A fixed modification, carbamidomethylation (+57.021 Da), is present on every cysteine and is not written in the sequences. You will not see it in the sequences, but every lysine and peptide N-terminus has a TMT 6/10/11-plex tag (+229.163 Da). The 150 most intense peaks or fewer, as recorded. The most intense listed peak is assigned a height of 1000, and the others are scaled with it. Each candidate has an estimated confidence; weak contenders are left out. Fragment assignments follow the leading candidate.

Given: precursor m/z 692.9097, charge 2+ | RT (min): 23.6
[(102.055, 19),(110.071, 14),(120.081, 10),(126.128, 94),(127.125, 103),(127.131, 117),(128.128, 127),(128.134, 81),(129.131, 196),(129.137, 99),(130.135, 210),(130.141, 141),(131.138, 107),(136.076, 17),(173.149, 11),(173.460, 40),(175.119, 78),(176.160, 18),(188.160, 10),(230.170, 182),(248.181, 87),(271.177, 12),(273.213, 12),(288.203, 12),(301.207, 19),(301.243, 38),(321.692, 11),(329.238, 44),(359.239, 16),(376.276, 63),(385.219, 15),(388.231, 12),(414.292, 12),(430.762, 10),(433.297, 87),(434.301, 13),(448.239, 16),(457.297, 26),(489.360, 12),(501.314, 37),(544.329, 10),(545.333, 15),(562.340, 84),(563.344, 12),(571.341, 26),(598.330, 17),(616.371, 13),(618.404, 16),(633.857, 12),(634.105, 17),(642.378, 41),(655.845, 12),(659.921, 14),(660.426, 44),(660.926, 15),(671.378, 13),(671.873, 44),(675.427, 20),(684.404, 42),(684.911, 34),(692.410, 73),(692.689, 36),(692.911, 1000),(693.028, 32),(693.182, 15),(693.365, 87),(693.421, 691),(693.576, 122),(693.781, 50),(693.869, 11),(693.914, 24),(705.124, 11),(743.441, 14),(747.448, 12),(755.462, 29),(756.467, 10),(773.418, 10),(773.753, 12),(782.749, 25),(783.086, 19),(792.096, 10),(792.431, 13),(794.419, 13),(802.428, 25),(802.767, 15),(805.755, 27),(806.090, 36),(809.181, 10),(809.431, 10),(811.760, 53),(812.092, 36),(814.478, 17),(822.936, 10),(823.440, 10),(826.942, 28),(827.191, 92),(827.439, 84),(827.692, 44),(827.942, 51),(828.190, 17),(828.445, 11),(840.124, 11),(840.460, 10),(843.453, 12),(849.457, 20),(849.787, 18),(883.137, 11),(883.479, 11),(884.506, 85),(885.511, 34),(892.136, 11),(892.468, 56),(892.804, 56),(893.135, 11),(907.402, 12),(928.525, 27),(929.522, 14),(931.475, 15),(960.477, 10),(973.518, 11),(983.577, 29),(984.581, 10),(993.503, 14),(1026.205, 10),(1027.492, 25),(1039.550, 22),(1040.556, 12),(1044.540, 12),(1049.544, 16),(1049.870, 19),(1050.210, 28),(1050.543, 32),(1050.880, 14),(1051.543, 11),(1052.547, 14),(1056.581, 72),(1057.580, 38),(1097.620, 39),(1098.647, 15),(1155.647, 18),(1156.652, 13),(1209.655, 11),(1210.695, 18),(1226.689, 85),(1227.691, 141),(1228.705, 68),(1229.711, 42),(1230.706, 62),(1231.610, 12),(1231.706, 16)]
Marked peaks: 175.119 [y1 +R], 288.203 [y2 +L], 501.314 [y4 +VN], 743.441 [y6 +LE], 814.478 [y7 +A], 928.525 [y8 +N], 1056.581 [y9 +Q], 329.238 [b1 +V], 457.297 [b2 +Q], 571.341 [b3 +N], 642.378 [b4 +A], 755.462 [b5 +L], 884.506 [b6 +E], 983.577 [b7 +V], 1097.620 [b8 +N], 1210.695 [b9 +L], 271.177 [y2-17], 385.219 [y3-17], 1039.550 [y9-17], 301.243 [a1], 692.911 [p^2+], 102.055 [E immonium], 230.170 [whole tag], 126.128 [reporter ion], 127.125 [reporter ion], 127.131 [reporter ion], 128.128 [reporter ion], 128.134 [reporter ion], 129.131 [reporter ion], 129.137 [reporter ion], 130.135 [reporter ion], 130.141 [reporter ion], 131.138 [reporter ion], 756.467 [b5 iso1], 885.511 [b6 iso1], 929.522 [y8 iso1], 984.581 [b7 iso1], 1040.556 [y9-17 iso1], 1057.580 [y9 iso1]
Putative IDs: {"VQNALEVNLR": 0.99}
Modified residues: only the fixed ones | Elemental formula: C57[13C]4H106N17[15N]O18 | Monoisotopic mass: 1383.8037 Da | Precursor error: +0.8 ppm | Intensity explained: 47% | Bond coverage: 9 of 9 | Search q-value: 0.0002 | Measured neutral mass: 1383.805 Da | Residues whose order the peaks leave open: none

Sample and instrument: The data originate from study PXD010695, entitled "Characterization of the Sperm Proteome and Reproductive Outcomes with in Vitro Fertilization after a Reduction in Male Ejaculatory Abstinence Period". Species: Homo sapiens. The protease used was trypsin. Acquisition: HCD on Orbitrap Fusion.